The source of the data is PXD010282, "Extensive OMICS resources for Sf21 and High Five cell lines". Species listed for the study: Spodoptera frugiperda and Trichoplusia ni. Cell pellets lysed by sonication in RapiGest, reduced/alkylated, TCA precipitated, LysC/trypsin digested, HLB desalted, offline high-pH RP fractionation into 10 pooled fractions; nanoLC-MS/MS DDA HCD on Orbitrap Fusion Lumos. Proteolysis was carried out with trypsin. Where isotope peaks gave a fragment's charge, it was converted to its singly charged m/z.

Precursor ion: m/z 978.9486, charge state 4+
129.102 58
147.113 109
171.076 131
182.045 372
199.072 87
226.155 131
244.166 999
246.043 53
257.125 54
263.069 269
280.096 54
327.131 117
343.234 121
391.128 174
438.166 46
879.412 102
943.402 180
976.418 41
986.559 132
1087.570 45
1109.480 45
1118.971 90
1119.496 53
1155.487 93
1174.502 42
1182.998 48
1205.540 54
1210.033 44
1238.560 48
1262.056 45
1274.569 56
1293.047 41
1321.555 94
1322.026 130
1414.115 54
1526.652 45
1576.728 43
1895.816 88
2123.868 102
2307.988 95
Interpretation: DM(+15.99)QQGGGPRPPPYDDNYAGHDQGN(+0.98)GLATNSTEVLVPK
Reliability: likely, 65%
Competing matches: DM(+15.99)QQGGGPRPPPYDDN(+0.98)YAGHDQGNGLATNSTEVLVPK (long shot, 15%)
Localization is not certain.
Measured neutral mass: 3911.765 Da
Explained peaks, assuming the first: {"147.113": "y1 +K", "244.166": "y2 +P", "343.234": "y3 +V", "986.559": "y9", "263.069": "b2 +DM(+15.99)", "391.128": "b3 +Q", "943.402": "b9", "1293.047": "b24++", "1321.555": "b25++ +G", "976.418": "b28+++ +LAT", "129.102": "y1-H2O", "226.155": "y2-H2O", "199.072": "b2-CH4SO", "327.131": "b3-CH4SO", "879.412": "b9-CH4SO", "1119.496": "b11-H2O", "257.125": "QQ internal"}